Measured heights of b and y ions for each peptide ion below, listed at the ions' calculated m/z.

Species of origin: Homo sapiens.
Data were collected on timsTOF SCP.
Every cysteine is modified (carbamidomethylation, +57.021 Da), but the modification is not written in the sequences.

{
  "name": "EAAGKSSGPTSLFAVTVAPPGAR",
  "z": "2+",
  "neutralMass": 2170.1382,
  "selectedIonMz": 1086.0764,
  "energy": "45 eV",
  "ions": {"329.146": [419, "b4"], "457.241": [562, "b5"], "497.283": [924, "y5"], "544.273": [609, "b6"], "568.320": [1000, "y6"], "631.305": [229, "b7"], "688.326": [428, "b8"], "768.436": [505, "y8"], "938.542": [86, "y10"], "1086.543": [209, "b12"], "1233.611": [219, "b13"]}
}

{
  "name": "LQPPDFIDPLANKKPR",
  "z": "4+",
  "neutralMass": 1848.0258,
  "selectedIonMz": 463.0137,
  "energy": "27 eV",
  "ions": {"272.172": [725, "y2"], "357.224": [1000, "y6^2"], "400.267": [768, "y3"], "413.767": [551, "y7^2"], "436.255": [500, "b4"], "462.293": [667, "y8^2"], "519.806": [819, "y9^2"], "528.362": [384, "y4"], "576.348": [442, "y10^2"], "642.405": [355, "y5"], "698.351": [181, "b6"], "713.442": [529, "y6"], "804.449": [65, "y14^2"], "826.526": [333, "y7"]}
}

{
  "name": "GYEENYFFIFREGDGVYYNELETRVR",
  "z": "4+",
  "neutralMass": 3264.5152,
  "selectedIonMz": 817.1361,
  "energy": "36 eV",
  "ions": {"221.092": [297, "b2"], "266.172": [1000, "y4^2"], "350.135": [524, "b3"], "387.235": [414, "y6^2"], "479.177": [359, "b4"], "531.336": [310, "y4"], "590.309": [600, "y9^2"], "593.220": [166, "b5"], "660.379": [379, "y5"], "671.841": [317, "y10^2"], "749.886": [910, "y12^2"], "756.284": [731, "b6"], "900.432": [303, "y15^2"], "903.352": [290, "b7"], "1125.494": [462, "b18^2"]}
}

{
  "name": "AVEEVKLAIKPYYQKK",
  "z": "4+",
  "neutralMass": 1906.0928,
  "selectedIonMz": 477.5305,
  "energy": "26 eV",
  "ions": {"275.208": [297, "y2"], "403.266": [231, "y3"], "413.727": [1000, "y6^2"], "541.334": [251, "b10^2"], "566.330": [103, "y4"], "569.835": [308, "y9^2"], "626.377": [210, "y10^2"], "690.424": [385, "y11^2"], "729.393": [369, "y5"], "769.445": [97, "b7"], "826.446": [210, "y6"]}
}

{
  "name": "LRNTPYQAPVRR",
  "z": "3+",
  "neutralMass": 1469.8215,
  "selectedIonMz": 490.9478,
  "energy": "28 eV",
  "ions": {"243.145": [838, "b4^2"], "270.192": [189, "b2"], "291.672": [640, "b5^2"], "299.693": [604, "y5^2"], "331.220": [541, "y2"], "373.203": [928, "b6^2"], "384.235": [775, "b3"], "437.233": [522, "b7^2"], "485.283": [1000, "b4"], "493.780": [387, "y8^2"], "527.341": [189, "y4"], "544.304": [982, "y9^2"], "582.336": [487, "b5"], "598.378": [387, "y5"], "601.325": [648, "y10^2"], "648.862": [487, "b11^2"], "679.376": [829, "y11^2"], "726.437": [270, "y6"], "745.399": [514, "b6"], "873.458": [315, "b7"]}
}

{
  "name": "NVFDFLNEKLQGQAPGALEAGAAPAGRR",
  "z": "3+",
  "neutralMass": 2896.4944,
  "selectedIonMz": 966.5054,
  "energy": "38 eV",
  "ions": {"361.187": [549, "b3"], "413.736": [1000, "y9^2"], "476.214": [879, "b4"], "570.318": [604, "y12^2"], "623.282": [835, "b5"], "647.355": [692, "y14^2"], "682.873": [670, "y15^2"], "736.366": [253, "b6"], "755.427": [121, "y8"], "775.413": [747, "y17^2"], "839.443": [549, "y18^2"], "851.433": [439, "b15^2"], "879.944": [494, "b16^2"], "895.985": [934, "y19^2"], "915.463": [945, "b17^2"], "1081.575": [626, "y22^2"], "1211.651": [571, "y24^2"]}
}

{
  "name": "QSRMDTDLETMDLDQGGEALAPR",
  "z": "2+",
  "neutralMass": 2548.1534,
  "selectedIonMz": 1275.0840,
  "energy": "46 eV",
  "ions": {"372.199": [1000, "b3"], "527.330": [783, "y5"], "618.266": [609, "b5"], "713.394": [290, "y7"], "834.341": [130, "b7"], "898.474": [304, "y9"], "947.425": [841, "b8"]}
}

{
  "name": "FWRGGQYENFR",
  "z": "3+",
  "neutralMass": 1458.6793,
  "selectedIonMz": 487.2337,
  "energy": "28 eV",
  "ions": {"322.187": [490, "y2"], "334.155": [376, "b2"], "366.682": [543, "b6^2"], "436.230": [1000, "y3"], "457.212": [530, "y7^2"], "490.256": [134, "b3"], "547.278": [409, "b4"], "563.773": [423, "y9^2"], "565.273": [618, "y4"], "604.299": [396, "b5"], "656.813": [853, "y10^2"], "728.336": [946, "y5"], "732.358": [611, "b6"], "895.421": [134, "b7"]}
}

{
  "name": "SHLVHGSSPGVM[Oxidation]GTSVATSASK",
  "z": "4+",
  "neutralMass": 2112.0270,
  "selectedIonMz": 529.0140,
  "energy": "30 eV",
  "ions": {"225.098": [680, "b2"], "234.145": [214, "y2"], "316.169": [796, "b6^2"], "338.182": [543, "b3"], "359.685": [748, "b7^2"], "392.214": [543, "y4"], "403.201": [631, "b8^2"], "437.251": [738, "b4"], "451.728": [543, "b9^2"], "480.238": [485, "b10^2"], "493.262": [815, "y5"], "529.773": [913, "b11^2"], "564.299": [602, "y6"], "574.310": [243, "b5"], "603.290": [505, "b12^2"], "631.331": [427, "b6"], "654.827": [1000, "y14^2"], "663.367": [408, "y7"], "718.363": [883, "b7"], "750.399": [631, "y8"], "770.370": [350, "y17^2"], "805.395": [252, "b8"], "851.447": [447, "y9"], "908.468": [252, "y10"], "959.469": [738, "b10"]}
}

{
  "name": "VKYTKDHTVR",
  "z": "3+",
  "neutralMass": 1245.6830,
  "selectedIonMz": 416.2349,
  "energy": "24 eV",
  "ions": {"274.187": [680, "y2"], "375.235": [333, "y3"], "428.735": [1000, "y7^2"], "510.267": [933, "y8^2"], "512.294": [973, "y4"], "627.321": [400, "y5"], "856.464": [520, "y7"]}
}

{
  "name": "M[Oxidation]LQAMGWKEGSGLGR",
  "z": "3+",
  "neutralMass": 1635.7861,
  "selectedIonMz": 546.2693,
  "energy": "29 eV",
  "ions": {"232.140": [428, "y2"], "245.143": [422, "y5^2"], "261.127": [289, "b2"], "389.185": [440, "b3"], "402.222": [632, "y8^2"], "402.246": [253, "y4"], "460.222": [307, "b4"], "489.278": [289, "y5"], "523.773": [313, "y10^2"], "546.254": [163, "b9^2"], "546.299": [994, "y6"], "589.293": [1000, "y11^2"], "624.811": [434, "y12^2"], "675.342": [723, "y7"], "688.841": [313, "y13^2"], "703.334": [235, "b13^2"], "745.383": [536, "y14^2"], "803.437": [410, "y8"], "989.516": [199, "y9"], "1046.538": [343, "y10"], "1177.578": [169, "y11"]}
}

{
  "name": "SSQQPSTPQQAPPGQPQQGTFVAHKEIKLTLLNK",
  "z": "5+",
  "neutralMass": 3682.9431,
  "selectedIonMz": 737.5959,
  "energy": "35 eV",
  "ions": {"261.156": [564, "y2"], "303.130": [419, "b3"], "374.240": [380, "y3"], "431.188": [1000, "b4"], "487.324": [693, "y4"], "528.241": [140, "b5"], "588.372": [235, "y5"], "668.919": [346, "y11^2"], "701.456": [212, "y6"], "704.438": [357, "y12^2"], "716.321": [564, "b7"], "813.374": [346, "b8"], "827.506": [246, "y14^2"], "829.551": [212, "y7"], "878.030": [330, "y15^2"], "906.541": [436, "y16^2"], "970.570": [246, "y17^2"], "1069.491": [229, "b10"], "1071.677": [268, "y9"], "1083.126": [458, "y19^2"]}
}

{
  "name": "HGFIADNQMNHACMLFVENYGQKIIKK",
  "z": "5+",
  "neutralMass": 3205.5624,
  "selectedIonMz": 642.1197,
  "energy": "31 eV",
  "ions": {"275.208": [561, "y2"], "342.156": [421, "b3"], "388.292": [636, "y3"], "455.240": [832, "b4"], "501.376": [467, "y4"], "526.277": [1000, "b5"], "546.332": [785, "y9^2"], "610.854": [636, "y10^2"], "629.471": [168, "y5"], "633.278": [505, "b11^2"], "641.304": [748, "b6"], "660.388": [1000, "y11^2"], "668.796": [467, "b12^2"], "733.922": [636, "y12^2"], "748.812": [673, "b13^2"], "755.347": [318, "b7"], "757.529": [318, "y6"], "790.464": [580, "y13^2"], "814.332": [645, "b14^2"], "814.551": [589, "y7"], "870.874": [673, "b15^2"], "971.518": [673, "y16^2"], "977.614": [243, "y8"]}
}